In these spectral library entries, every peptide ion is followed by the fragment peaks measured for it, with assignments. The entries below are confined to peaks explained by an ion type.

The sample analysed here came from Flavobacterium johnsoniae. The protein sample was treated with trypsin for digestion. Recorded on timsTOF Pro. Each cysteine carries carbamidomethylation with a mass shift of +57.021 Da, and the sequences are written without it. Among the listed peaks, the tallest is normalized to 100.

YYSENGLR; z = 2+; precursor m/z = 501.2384
271.177[1] y(2)-17
299.140[5] a(2)
345.227[4] y(3)
442.242[5] y(4)-17
459.266[29] y(4)
588.311[15] y(5)
675.342[100] y(6)
820.399[4] y(7)-18
838.407[45] y(7)
Reliability: secure

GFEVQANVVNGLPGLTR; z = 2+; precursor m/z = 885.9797
276.163[2] y(2)
285.156[4] int ANV
334.141[14] b(3)
433.207[9] b(4)
446.274[3] y(4)
504.243[3] int FEVQ
543.324[100] y(5)
561.272[17] b(5)
615.275[3] b(6)-17
632.307[21] b(6)
656.406[4] y(6)
713.429[19] y(7)
719.408[3] y(14)^2
729.316[7] b(7)-17
746.342[7] b(7)
810.448[4] y(8)-17
817.417[5] a(8)
827.476[26] y(8)
828.390[21] b(8)-17
845.414[18] b(8)
877.470[8] precursor-17^2
926.540[46] y(9)
944.479[6] b(9)
1025.606[8] y(10)
1058.522[7] b(10)
1122.626[2] y(11)-17
1139.652[17] y(11)
1210.687[24] y(12)
1228.633[15] b(12)
1321.711[3] y(13)-17
1338.760[13] y(13)
1339.755[19] y(13) M+1
Reliability: secure

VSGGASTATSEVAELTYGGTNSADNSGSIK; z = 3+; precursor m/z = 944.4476
404.248[14] y(4)
459.217[6] b(6)
491.283[14] y(5)
560.273[5] b(7)
605.316[21] y(6)
613.298[9] b(8)-18
631.304[16] b(8)
714.349[18] b(9)-18
720.353[25] y(7)
791.389[35] y(8)
819.380[7] b(10)
878.423[33] y(9)
930.423[17] b(11)-18
948.422[17] b(11)
992.465[30] y(10)
1047.498[43] b(12)
1093.511[34] y(11)
1118.534[83] b(13)
1150.535[32] y(12)
1189.538[24] y(13)-18
1207.558[100] y(13)
1221.571[7] y(25)-18^2
1229.576[8] b(14)-18
1247.573[62] b(14)
1352.595[6] y(14)-18
1353.598[10] y(14)-17
1360.663[34] b(15)
1370.617[48] y(14)
1443.698[99] b(16)-18
1461.707[40] b(16)
1471.664[37] y(15)
1663.781[7] b(18)-18
1738.801[5] b(19)
1784.836[9] y(18)
1839.848[9] b(20)
2183.027[10] y(22)-18
Reliability: secure

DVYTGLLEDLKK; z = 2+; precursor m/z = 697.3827
378.168[19] b(3)
388.296[7] y(3)
479.213[17] b(4)
503.314[15] y(4)
518.227[9] b(5)-18
581.327[5] y(10)-18^2
581.831[10] y(10)-17^2
632.359[40] y(5)
649.321[7] b(6)
688.367[4] precursor-18^2
727.422[5] y(6)-18
745.447[25] y(6)
858.531[21] y(7)
915.554[57] y(8)
999.586[3] y(9)-17
1016.603[97] y(9)
1179.660[58] y(10)
1393.756[100] precursor
Reliability: secure

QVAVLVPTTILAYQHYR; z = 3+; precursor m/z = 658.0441
200.139[3] a(2)
284.195[6] int AVL
380.227[4] b(4)-18
383.265[5] int VAVL
398.242[4] b(4)
419.206[3] y(6)^2
475.235[3] y(3)
475.746[5] y(7)^2
494.302[11] b(5)-17
511.333[3] b(5)
582.810[9] y(9)^2
592.386[14] b(6)-18
603.301[16] y(4)
610.399[5] b(6)
766.360[9] y(5)
837.404[12] y(6)
950.481[10] y(7)
1063.565[8] y(8)
1164.622[9] y(9)
1265.667[3] y(10)
1362.713[100] y(11)
1461.796[17] y(12)
Reliability: secure